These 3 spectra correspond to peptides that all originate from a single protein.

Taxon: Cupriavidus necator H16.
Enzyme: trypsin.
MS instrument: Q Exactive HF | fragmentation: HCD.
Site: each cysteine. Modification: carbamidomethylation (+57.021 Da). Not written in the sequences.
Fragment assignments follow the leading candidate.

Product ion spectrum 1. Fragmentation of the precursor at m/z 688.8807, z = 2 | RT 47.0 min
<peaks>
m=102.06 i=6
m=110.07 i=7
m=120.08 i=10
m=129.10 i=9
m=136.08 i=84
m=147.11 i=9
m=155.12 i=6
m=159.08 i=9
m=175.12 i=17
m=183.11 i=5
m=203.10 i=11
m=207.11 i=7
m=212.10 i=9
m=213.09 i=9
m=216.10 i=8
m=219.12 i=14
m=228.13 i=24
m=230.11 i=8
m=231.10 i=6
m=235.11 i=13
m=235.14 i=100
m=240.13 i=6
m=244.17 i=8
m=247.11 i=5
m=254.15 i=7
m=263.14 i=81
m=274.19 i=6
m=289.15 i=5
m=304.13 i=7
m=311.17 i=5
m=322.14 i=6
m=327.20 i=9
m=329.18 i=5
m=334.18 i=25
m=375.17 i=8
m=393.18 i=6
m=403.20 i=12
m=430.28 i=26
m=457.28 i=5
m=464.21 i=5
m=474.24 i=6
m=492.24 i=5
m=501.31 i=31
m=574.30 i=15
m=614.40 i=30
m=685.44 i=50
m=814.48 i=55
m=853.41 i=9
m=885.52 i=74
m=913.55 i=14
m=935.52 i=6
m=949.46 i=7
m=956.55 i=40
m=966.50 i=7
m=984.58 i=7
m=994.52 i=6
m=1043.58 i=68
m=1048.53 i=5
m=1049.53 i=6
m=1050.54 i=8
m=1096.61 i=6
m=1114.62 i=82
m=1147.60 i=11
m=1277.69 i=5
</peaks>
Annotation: 175.12 y1 +R; 274.19 y2 +V; 430.28 y4 +GV; 501.31 y5 +A; 614.40 y6 +L; 685.44 y7 +A; 814.48 y8 +E; 885.52 y9 +A; 956.55 y10 +A; 1043.58 y11 +S; 1114.62 y12 +A; 1277.69 y13 +Y; 263.14 b2 +VY; 334.18 b3 +A; 492.24 b5 +SA; 1096.61 y12-H2O; 403.20 b4-H2O; 474.24 b5-H2O; 235.14 a2; 159.08 int. AS; 207.11 int. YA-CO; 212.10 int. ASA-H2O; 230.11 int. ASA; 235.11 int. YA; 304.13 int. YAS-H2O; 322.14 int. YAS; 393.18 int. YASA; 102.06 immonium E; 136.08 immonium Y
Peptide call: VYASAAEALAGVVR
Est. probability: 0.99
Further peaks fit a co-eluting peptide: INVVDGFTVDAPK (2+), giving 147.11 y1; 228.13 b2; 244.17 y2; 327.20 b3; 949.46 y9; 1048.53 y10; 1147.60 y11

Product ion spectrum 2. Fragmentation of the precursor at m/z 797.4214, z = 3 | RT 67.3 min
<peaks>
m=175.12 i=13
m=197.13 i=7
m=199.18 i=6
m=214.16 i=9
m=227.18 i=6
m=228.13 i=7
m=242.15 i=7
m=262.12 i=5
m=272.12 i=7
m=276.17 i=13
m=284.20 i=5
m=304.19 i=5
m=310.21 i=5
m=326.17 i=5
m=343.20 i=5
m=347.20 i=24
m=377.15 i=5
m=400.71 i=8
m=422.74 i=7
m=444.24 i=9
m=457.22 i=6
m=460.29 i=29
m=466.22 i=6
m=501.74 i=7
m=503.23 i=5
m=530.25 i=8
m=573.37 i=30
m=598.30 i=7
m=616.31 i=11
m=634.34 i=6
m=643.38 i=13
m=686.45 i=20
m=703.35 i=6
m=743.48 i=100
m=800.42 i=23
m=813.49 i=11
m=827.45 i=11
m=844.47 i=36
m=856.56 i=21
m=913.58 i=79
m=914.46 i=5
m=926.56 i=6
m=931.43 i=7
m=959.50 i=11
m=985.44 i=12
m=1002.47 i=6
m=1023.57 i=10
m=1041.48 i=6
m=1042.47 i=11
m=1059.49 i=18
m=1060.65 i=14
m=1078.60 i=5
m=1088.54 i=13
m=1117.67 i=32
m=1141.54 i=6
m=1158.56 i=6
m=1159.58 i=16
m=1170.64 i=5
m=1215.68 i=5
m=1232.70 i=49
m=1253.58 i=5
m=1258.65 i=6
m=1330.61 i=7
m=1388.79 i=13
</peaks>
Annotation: 175.12 y1 +R; 276.17 y2 +T; 347.20 y3 +A; 460.29 y4 +L; 573.37 y5 +L; 686.45 y6 +L; 743.48 y7 +G; 856.56 y8 +L; 913.58 y9 +G; 1060.65 y10 +F; 1117.67 y11 +G; 1232.70 y12 +D; 1388.79 y14 +GV; 242.15 b2 +QL; 343.20 b3 +T; 503.23 b4 +C; 616.31 b5 +I; 931.43 b8 +SNN; 1002.47 b9 +A; 1059.49 b10 +G; 1158.56 b11 +V; 1330.61 b13 +DG; 1215.68 y12-NH3; 326.17 b3-NH3; 598.30 b5-H2O; 985.44 b9-NH3; 1041.48 b10-H2O; 1042.47 b10-NH3; 214.16 a2; 199.18 int. LL-CO; 227.18 int. LL; 228.13 int. AGV; 262.12 int. GFG; 272.12 int. GVD; 284.20 int. LGL; 377.15 int. DGFG
Peptide call: QLTCISNNAGVDGFGLGLLLATR
Est. probability: 0.99

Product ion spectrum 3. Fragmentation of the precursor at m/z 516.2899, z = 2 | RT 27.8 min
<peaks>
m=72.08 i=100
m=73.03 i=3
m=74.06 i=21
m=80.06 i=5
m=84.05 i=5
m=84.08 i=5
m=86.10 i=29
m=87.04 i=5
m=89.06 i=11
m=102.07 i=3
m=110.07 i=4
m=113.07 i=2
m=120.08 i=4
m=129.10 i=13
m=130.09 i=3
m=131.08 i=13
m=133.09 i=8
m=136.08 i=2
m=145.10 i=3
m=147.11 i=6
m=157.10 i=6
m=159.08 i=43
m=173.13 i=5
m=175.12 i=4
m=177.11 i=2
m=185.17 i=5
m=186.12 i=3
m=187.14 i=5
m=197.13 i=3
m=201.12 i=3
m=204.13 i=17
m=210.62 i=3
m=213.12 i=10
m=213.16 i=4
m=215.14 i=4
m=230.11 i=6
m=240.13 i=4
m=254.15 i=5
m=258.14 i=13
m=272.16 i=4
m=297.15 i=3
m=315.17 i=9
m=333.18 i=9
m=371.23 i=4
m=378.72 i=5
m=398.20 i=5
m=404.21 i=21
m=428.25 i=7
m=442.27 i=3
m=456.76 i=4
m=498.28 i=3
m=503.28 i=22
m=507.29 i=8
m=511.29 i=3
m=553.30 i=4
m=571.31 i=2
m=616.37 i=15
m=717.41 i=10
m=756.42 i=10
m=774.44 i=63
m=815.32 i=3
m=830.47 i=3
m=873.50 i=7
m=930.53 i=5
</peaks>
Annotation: 147.11 y1 +K; 204.13 y2 +G; 333.18 y3 +E; 404.21 y4 +A; 503.28 y5 +V; 616.37 y6 +I; 717.41 y7 +T; 774.44 y8 +G; 873.50 y9 +V; 930.53 y10 +G; 159.08 b2 +TG; 258.14 b3 +V; 315.17 b4 +G; 129.10 y1-H2O; 130.09 y1-NH3; 186.12 y2-H2O; 756.42 y8-H2O; 378.72 y8-H2O++; 428.25 y9-H2O++; 456.76 y10-H2O++; 240.13 b3-H2O; 297.15 b4-H2O; 398.20 b5-H2O; 511.29 b6-H2O; 74.06 a1; 131.08 a2; 507.29 p-H2O++; 157.10 int. GV; 185.17 int. IV-CO; 187.14 int. TI-CO; 197.13 int. TI-H2O; 213.16 int. IV; 215.14 int. TI; 254.15 int. GTI-H2O; 272.16 int. GTI; 371.23 int. VGTI; 72.08 immonium V; 84.05 immonium E-H2O; 84.08 immonium K-NH3; 86.10 immonium L/I
Peptide call: TGVGTIVAEGK
Est. probability: 0.99

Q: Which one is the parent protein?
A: CoA transferase subunit A (H16_A1331, Q0KC00).

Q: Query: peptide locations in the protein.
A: VYASAAEALAGVVR (4-17), QLTCISNNAGVDGFGLGLLLATR (47-69), TGVGTIVAEGK (122-132).

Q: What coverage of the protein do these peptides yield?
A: 48 of the 233 residues, or 21%.